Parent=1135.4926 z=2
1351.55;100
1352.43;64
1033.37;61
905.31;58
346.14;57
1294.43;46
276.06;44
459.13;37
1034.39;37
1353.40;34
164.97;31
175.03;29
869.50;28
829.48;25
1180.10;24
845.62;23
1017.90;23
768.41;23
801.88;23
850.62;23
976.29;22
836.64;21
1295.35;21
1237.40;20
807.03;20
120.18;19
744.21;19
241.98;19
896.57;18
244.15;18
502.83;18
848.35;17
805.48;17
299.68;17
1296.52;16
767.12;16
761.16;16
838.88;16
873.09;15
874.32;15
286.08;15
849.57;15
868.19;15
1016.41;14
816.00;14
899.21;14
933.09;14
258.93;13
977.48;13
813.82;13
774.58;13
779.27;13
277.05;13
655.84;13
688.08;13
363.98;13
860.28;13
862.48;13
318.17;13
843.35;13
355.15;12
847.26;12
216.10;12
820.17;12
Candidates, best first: unidentified
Precursor neutral mass: 2268.971 Da

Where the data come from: Taxonomy: Mus musculus. Instrument for these spectra: Orbitrap Fusion Lumos. Fragment m/z values are accurate only to about 0.5.